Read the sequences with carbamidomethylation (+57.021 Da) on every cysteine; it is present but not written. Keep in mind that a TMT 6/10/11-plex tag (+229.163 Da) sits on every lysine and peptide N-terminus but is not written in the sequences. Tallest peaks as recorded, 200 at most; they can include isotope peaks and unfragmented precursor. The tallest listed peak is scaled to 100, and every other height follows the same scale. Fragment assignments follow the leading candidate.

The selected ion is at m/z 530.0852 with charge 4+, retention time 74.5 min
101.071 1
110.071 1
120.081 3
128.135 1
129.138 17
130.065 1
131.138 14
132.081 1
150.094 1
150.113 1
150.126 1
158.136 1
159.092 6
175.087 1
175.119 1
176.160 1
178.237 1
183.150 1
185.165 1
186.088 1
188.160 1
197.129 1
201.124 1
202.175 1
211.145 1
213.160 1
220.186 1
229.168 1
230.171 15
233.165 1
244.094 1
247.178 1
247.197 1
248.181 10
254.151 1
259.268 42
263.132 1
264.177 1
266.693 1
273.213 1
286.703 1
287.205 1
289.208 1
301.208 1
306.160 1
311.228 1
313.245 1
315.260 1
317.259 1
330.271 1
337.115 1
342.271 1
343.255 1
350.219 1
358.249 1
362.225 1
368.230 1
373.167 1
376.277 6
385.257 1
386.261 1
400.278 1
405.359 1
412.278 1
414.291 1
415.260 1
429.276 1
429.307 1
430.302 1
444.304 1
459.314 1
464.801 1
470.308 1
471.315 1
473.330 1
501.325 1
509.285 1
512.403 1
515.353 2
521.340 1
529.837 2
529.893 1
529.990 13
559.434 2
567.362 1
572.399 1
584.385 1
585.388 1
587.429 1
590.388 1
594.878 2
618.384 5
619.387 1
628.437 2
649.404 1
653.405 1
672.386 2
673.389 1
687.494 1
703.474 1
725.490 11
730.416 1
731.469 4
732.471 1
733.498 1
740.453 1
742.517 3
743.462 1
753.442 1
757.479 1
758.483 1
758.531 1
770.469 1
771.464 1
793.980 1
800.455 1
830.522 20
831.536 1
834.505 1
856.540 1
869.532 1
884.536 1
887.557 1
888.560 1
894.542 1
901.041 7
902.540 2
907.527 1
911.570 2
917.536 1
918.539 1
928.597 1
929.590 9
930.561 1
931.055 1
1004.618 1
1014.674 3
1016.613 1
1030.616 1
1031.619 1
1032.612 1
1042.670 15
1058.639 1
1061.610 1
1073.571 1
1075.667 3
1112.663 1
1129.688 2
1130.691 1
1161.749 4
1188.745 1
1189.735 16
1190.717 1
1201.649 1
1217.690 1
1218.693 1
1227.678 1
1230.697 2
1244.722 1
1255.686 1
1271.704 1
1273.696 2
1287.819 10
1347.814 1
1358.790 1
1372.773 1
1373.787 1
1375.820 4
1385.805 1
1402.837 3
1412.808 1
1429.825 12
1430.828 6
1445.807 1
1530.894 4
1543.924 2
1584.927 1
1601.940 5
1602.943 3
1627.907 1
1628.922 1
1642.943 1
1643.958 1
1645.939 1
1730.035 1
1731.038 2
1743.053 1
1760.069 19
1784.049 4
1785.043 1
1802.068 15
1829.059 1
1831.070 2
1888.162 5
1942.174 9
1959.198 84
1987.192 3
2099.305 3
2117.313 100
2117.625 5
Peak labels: 376.277 y1, 266.693 y2²⁺, 742.517 y4, 928.597 y5, 464.801 y5²⁺, 1075.667 y6, 1188.745 y7, 594.878 y7²⁺, 1287.819 y8, 1402.837 y9, 1530.894 y10, 587.429 b1, 358.249 b2²⁺, 830.522 b3, 929.590 b4, 1042.670 b5, 1189.735 b6, 1375.820 b7, 515.353 y2-NH3, 628.437 y3-NH3, 725.490 y4-NH3, 1058.639 y6-NH3, 1385.805 y9-NH3, 911.570 b4-H2O, 1358.790 b7-NH3, 559.434 a1, 687.494 a2, 1014.674 a5, 1161.749 a6, 1347.814 a7, 101.071 imm Q, 120.081 imm F, 159.092 imm W, 230.171 cleaved tag, 128.135 tag reporter, 129.138 tag reporter, 131.138 tag reporter
Proposed peptide: KQDVLFWPLRK (confidence 99%)
Modified residues: only the fixed ones
Share of listed intensity explained: 30%
Cleavages seen: 9 of 10
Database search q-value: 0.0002
Source protein: Uncharacterized protein YqjF (yqjF, P54543)
Location: 230-240
Organism: Bacillus subtilis

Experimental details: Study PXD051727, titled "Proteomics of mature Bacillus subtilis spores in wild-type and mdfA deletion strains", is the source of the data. Source organism: Bacillus subtilis PY79. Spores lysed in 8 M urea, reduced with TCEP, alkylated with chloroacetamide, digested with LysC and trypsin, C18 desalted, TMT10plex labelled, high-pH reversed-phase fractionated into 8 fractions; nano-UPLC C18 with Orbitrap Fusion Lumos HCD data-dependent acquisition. The sample: strain: PY79; material: mature spores; extract: high pH reversed-phase peptide fraction; fraction: 8. Digestion was done with trypsin.